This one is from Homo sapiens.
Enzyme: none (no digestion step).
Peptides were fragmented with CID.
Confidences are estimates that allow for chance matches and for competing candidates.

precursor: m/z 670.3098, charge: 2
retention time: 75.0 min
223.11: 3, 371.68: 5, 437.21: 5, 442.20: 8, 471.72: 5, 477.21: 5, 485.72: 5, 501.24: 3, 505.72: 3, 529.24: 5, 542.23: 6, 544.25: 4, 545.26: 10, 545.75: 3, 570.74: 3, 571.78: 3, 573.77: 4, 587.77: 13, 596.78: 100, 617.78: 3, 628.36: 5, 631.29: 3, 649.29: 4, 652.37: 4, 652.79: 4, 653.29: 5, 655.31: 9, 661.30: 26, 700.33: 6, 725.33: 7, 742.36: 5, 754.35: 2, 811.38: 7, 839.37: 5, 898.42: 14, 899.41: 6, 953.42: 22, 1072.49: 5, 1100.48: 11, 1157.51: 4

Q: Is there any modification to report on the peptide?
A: Yes, record cyclisation to pyroglutamate on the N-terminus.

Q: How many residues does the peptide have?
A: 13 residues.

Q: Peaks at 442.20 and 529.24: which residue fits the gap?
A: The interval measures 87.04 and matches serine (S), residue mass 87.03.

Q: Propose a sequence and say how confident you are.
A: [-17.0265]-QSSRSGRGGNFGF
Assignment confidence: confident

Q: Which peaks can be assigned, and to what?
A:
y2: 223.11
b7++: 371.68
b4: 442.20
b10-NH3++: 477.21
b10++: 485.72
a5: 501.24
b5: 529.24
b12++: 587.77
parent-H2O++: 661.30
b7-NH3: 725.33
b7: 742.36
y7: 754.35
y8: 811.38
b9-NH3: 839.37
y9: 898.42
b10-NH3: 953.42
b11-NH3: 1100.48
b12-NH3: 1157.51

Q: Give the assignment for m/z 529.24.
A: What appears at m/z 529.24 is b5, namely the first 5 residues (QSSRS), charge 1+.

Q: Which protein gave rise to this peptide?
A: Heterogeneous nuclear ribonucleoproteins A2/B1 (HNRNPA2B1, P22626), residues 197 to 209.